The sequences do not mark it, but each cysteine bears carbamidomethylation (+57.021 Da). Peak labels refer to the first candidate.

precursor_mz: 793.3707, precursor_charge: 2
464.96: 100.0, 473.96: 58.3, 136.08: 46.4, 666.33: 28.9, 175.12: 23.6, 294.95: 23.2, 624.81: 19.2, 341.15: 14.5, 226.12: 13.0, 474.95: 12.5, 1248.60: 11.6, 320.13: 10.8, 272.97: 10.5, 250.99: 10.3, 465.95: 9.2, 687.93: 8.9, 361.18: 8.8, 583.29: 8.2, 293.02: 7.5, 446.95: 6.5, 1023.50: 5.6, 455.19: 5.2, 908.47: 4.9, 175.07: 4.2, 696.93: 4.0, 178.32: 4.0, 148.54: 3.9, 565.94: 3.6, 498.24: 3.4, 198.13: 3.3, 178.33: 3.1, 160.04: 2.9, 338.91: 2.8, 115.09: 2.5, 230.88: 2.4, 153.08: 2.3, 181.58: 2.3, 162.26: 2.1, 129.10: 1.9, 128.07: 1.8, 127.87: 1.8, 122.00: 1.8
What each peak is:
- 175.12: y1+
- 361.18: y3+
- 498.24: y4+
- 666.33: y6+
- 908.47: y8+
- 1023.50: y9+
- 1248.60: y11+
- 624.81: y11++
- 175.07: b2+
- 320.13: b3-H2O+
- 341.15: PQD internal
- 455.19: PQDN internal
- 583.29: PQDNK internal
- 136.08: imm(Y)
Likeliest peptide: SSYPQDNKPAHADR (99%)
Modifications: none; Monoisotopic mass: 1584.7281 Da; Precursor mass error: -0.8 ppm; Intensity explained: 39%; Bonds covered: 8 of 13; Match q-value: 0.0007; Neutral mass: 1584.727 Da; Residues the ladder does not order: P4-Q5, N7-K8, P9-A10, A12-D13

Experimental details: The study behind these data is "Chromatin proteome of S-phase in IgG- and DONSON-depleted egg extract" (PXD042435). Material from Xenopus laevis was analysed. Experimental condition: material: egg extract replicating chromatin; fraction: band 09. The proteins underwent trypsin digestion. MS/MS acquired on Orbitrap Fusion Lumos.